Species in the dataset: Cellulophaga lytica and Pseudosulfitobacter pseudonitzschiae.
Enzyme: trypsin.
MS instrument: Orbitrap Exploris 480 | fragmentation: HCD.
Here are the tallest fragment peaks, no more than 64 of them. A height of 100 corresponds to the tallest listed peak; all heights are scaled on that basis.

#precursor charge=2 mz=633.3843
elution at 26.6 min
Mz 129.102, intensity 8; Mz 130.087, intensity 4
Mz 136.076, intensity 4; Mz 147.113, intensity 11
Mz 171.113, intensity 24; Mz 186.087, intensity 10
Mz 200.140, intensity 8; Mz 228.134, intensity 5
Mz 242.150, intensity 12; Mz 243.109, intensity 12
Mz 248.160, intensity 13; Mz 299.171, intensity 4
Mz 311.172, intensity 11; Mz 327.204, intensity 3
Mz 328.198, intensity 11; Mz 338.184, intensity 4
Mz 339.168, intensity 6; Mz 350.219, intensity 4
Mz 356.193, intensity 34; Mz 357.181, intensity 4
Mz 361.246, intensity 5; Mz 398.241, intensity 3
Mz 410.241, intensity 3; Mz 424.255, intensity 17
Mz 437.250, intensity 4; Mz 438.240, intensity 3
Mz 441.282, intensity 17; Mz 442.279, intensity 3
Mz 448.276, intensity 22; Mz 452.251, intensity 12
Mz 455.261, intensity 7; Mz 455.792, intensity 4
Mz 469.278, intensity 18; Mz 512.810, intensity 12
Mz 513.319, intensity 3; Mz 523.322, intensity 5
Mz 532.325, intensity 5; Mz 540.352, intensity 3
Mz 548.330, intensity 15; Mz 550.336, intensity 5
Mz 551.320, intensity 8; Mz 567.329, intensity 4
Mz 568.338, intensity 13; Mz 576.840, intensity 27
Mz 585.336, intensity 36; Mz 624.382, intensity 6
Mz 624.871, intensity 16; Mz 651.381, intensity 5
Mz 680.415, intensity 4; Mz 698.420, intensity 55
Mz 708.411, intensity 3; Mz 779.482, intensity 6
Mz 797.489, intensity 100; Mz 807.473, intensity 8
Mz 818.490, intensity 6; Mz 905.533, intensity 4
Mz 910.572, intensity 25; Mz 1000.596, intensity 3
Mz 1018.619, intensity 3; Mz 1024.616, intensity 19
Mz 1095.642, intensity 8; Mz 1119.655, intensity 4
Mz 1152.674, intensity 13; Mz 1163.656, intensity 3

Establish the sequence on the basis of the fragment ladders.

The uncharged mass of the precursor at m/z 633.3843 (2+) is 1264.754 Da.

From the C-terminus, the y series, with water plus one proton (19.018) as its origin:
y1 147.113: +128.095 = K
y2 248.160: +101.047 = T
y3 361.246: +113.086 = L/I
y4 448.276: +87.030 = S
y5 585.336: +137.060 = H
y6 698.420: +113.084 = L/I
y7 797.489: +99.069 = V
y8 910.572: +113.083 = L/I
y9 1024.616: +114.044 = N
y 1152.674: +128.058 = a gap that fits Q, or A + G (order open)
Subtracting the last y ion from MH+: 113.09 = L/I

Starting from a proton (1.007), the b series reads from the N-terminus:
b2 171.113: +170.106 = a gap that fits A + V, or G + L/I (order open)
b3 242.150: +71.037 = A
b4 356.193: +114.043 = N
b5 469.278: +113.085 = L/I
b 818.490: +349.212 = a gap, not read here
b 1119.655: +301.165 = a gap, not read here
End of the b ladder to MH+ - H2O: 128.10 = K

The complement of y 1152.674 lies 57.02 from b 171.113: G

LGANIVIHSLTK, calculated mass 1264.750 Da, is the peptide that was matched. The ladders do not distinguish L from I.

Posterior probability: 99%
Fragment annotation:
y1	147.113
y2	248.160
y3	361.246
y4	448.276
y5	585.336
y6	698.420
y7	797.489
y8	910.572
y8²⁺	455.792
y9	1024.616
y9²⁺	512.810
y10²⁺	548.330
y11	1152.674
y11²⁺	576.840
b2	171.113
b3	242.150
b4	356.193
b5	469.278
b8	818.490
b11	1119.655
y1-H2O	129.102
y1-NH3	130.087
y5-H2O	567.329
y6-H2O	680.415
y7-H2O	779.482
b4-H2O	338.184
b4-NH3	339.168
b5-NH3	452.251
b6-H2O	550.336
b6-NH3	551.320
b10-H2O	1000.596
a4	328.198
a5	441.282
parent-H2O²⁺	624.382
parent-NH3²⁺	624.871
AN internal	186.087
NI-CO internal	200.140
NI internal	228.134
GAN internal	243.109
ANI internal	299.171
NIV internal	327.204
VIH internal	350.219
ANIV internal	398.241
VIHS internal	437.250